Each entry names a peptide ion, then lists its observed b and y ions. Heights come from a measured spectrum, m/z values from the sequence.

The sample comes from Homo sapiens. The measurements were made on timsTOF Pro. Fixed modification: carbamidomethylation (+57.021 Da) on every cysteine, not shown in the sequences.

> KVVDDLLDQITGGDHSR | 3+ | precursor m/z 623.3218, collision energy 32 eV
-----
(257.622,0.750) y4^2
(262.151,0.339) y2
(314.644,0.527) y6^2
(327.239,0.504) b3
(365.167,0.491) y7^2
(392.234,0.585) b7^2
(399.210,0.513) y3
(421.709,0.357) y8^2
(442.266,0.406) b4
(514.237,0.420) y4
(557.293,0.326) b5
(570.319,0.737) b10^2
(571.258,0.397) y5
(599.794,0.634) y11^2
(628.280,0.598) y6
(670.377,0.491) b6
(729.327,0.571) y7
(783.461,0.415) b7
(820.897,0.384) y15^2
(842.411,0.527) y8
(870.432,0.491) y16^2
(898.488,1.000) b8
(970.470,0.303) y9
(1026.547,0.290) b9
(1085.497,0.272) y10
(1139.631,0.116) b10
-----

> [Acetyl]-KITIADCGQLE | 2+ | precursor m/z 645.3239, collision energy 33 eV
-----
(261.145,0.472) y2
(284.197,0.713) b2
(385.245,1.000) b3
(498.329,0.161) b4
(569.366,0.538) b5
(606.255,0.372) y5
(684.393,0.528) b6
(721.282,0.377) y6
(844.423,0.447) b7
(901.445,0.427) b8
(1006.451,0.186) y9
(1029.503,0.261) b9
-----

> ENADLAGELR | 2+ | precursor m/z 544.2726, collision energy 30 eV
-----
(244.093,0.143) b2
(288.203,0.097) y2
(315.130,0.143) b3
(417.246,0.111) y3
(430.157,0.122) b4
(474.267,0.622) y4
(543.241,0.095) b5
(545.304,0.245) y5
(658.388,1.000) y6
(773.415,0.829) y7
(800.342,0.092) b8
(844.452,0.522) y8
(958.495,0.192) y9
-----

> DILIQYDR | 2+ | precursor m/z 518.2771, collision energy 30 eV
-----
(229.118,0.087) b2
(290.146,0.107) y2
(342.202,0.225) b3
(453.209,0.475) y3
(581.268,1.000) y4
(694.352,0.828) y5
(807.436,0.922) y6
(920.520,0.109) y7
-----

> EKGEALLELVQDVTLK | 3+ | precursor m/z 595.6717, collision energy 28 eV
-----
(361.245,0.503) y3
(444.209,0.395) b4
(460.313,0.646) y4
(492.274,1.000) b9^2
(575.340,0.539) y5
(628.330,0.527) b6
(703.398,0.605) y6
(741.414,0.251) b7
(802.467,0.258) y7
(870.457,0.407) b8
(915.551,0.491) y8
(983.541,0.281) b9
(1044.594,0.431) y9
-----

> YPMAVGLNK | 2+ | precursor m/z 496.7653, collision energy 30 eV
-----
(261.123,0.332) b2
(261.156,0.537) y2
(374.240,0.358) y3
(392.164,0.379) b3
(431.261,0.332) y4
(463.201,0.411) b4
(530.330,0.532) y5
(562.269,0.268) b5
(601.367,0.853) y6
(732.375,0.537) b7
(732.407,0.495) y7
(829.460,1.000) y8
-----

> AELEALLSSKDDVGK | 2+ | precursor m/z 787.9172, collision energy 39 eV
-----
(303.203,0.212) y3
(314.171,0.370) b3
(418.230,0.272) y4
(443.214,0.091) b4
(514.251,0.290) b5
(533.257,0.376) y5
(627.335,0.292) b6
(661.352,0.238) y6
(740.419,0.127) b7
(748.384,0.327) y7
(827.451,0.236) b8
(835.416,0.457) y8
(948.500,1.000) y9
(1061.584,0.505) y10
(1132.621,0.207) y11
(1157.605,0.065) b11
(1261.663,0.218) y12
(1272.632,0.096) b12
(1371.700,0.096) b13
(1374.747,0.292) y13
(1428.722,0.134) b14
-----

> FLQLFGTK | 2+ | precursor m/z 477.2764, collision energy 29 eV
-----
(305.182,0.481) y3
(452.250,0.514) y4
(565.334,0.600) y5
(649.371,0.049) b5
(693.393,1.000) y6
(806.477,0.362) y7
-----

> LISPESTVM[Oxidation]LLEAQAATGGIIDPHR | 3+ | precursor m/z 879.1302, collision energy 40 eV
-----
(314.207,0.356) b3
(409.231,0.311) y3
(432.738,1.000) y8^2
(483.262,0.469) y9^2
(728.383,0.463) b7
(750.426,0.599) y6
(807.447,0.277) y7
(864.469,0.373) y8
(965.516,0.520) y9
(1036.553,0.367) y10
(1087.570,0.254) b10
(1107.591,0.226) y11
(1161.592,0.763) y22^2
(1235.649,0.237) y12
(1306.686,0.508) y13
-----